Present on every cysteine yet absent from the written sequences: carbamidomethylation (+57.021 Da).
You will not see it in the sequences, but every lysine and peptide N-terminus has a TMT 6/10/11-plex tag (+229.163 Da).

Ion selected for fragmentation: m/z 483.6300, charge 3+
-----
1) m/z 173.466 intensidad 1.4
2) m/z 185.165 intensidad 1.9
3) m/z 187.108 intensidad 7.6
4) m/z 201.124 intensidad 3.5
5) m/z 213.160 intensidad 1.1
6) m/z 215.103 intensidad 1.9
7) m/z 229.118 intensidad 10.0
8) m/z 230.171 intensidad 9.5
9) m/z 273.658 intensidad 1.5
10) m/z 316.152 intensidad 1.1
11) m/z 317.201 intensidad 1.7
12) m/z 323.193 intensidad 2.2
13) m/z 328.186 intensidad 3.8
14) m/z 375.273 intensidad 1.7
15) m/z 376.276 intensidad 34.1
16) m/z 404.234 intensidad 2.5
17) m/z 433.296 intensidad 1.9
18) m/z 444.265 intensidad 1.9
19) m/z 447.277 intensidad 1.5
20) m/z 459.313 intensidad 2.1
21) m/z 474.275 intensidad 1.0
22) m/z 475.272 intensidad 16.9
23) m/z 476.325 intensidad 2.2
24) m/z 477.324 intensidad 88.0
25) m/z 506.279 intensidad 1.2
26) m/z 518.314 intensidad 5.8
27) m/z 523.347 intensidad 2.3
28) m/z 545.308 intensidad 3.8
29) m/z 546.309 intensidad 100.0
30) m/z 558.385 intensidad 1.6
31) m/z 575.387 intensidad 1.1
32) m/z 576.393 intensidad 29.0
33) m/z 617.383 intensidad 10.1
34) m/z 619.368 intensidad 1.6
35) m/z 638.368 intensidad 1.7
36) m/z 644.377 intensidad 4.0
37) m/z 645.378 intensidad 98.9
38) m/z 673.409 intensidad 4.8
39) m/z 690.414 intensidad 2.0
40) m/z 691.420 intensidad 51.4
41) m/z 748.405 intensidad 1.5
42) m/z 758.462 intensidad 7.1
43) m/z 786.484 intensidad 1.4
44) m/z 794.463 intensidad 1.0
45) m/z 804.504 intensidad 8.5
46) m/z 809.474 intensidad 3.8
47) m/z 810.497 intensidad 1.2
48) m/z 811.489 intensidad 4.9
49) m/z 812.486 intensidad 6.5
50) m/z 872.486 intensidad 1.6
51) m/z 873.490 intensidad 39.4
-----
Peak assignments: 376.276 -> y1 +K; 477.324 -> y2 +T; 576.393 -> y3 +V; 691.420 -> y4 +D; 804.504 -> y5 +I; 317.201 -> b1 +S; 404.234 -> b2 +S; 475.272 -> b3 +A; 546.309 -> b4 +A; 645.378 -> b5 +V; 758.462 -> b6 +I; 873.490 -> b7 +D; 459.313 -> y2-H2O; 558.385 -> y3-H2O; 673.409 -> y4-H2O; 447.277 -> a3; 518.314 -> a4; 617.383 -> a5; 185.165 -> internal VI-CO; 187.108 -> internal DV-CO; 201.124 -> internal VT; 213.160 -> internal VI; 215.103 -> internal DV; 229.118 -> internal ID; 316.152 -> internal DVT; 328.186 -> internal VID; 230.171 -> whole tag
Suggested sequence: SSAAVIDVTK (almost certain, 99%)
Modified residues: only the fixed ones; Formula: C58[13C]8H115N13[15N]2O20; Calculated mass: 1447.8652 Da; Share of listed intensity explained: 91%; Source protein: Large ribosomal subunit protein uL15/eL18 domain-containing protein (CHLRE_02g115200v5, A8I2T0); Location: 95-104; Precursor neutral mass: 1447.868 Da; Order not shown by the fragments: none

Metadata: The sample was taken from Chlamydomonas reinhardtii. Recorded for this sample: material: extracellular vesicles from culture medium. The digest was prepared with trypsin. MS2 spectra: HCD, acquired on Orbitrap Fusion.